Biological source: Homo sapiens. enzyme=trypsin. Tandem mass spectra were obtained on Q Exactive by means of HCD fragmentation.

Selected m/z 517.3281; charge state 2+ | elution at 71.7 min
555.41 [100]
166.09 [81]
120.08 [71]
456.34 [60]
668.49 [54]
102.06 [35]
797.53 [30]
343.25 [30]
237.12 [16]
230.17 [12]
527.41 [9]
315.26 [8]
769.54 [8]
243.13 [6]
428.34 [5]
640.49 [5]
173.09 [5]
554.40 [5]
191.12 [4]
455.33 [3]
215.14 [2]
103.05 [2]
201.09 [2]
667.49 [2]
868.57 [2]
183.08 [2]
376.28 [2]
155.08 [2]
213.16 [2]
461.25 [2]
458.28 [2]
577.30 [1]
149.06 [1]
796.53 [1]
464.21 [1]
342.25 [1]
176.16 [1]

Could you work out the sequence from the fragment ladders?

With a charge of 2+, the precursor at m/z 517.3281 amounts to 1032.642 Da as a neutral molecule.

b ions: N-terminus first, starting mass one proton (1.007):
b1 343.25: +342.24 = L/I with the terminal +229.16
b2 456.34: +113.09 = L/I
b3 555.41: +99.07 = V
b4 668.49: +113.08 = L/I
b5 797.53: +129.04 = E
b6 868.57: +71.04 = A
MH+ less water exceeds the last b ion by 147.07, corresponding to F

Assigned peptide [TMT6plex]-LLVLEAF, theoretical mass 1032.642 Da. Caveat: nothing in these steps tells L from I.

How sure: 98%
Ion assignments:
555.41 b3
166.09 y1
120.08 imm. F
456.34 b2
668.49 b4
102.06 imm. E
797.53 b5
343.25 b1
237.12 y2
230.17 intact tag
527.41 a3
315.26 a1
769.54 a5
243.13 internal LE
428.34 a2
640.49 a4
173.09 internal EA-CO
215.14 internal LE-CO
201.09 internal EA
868.57 b6
183.08 internal EA-H2O
213.16 internal LV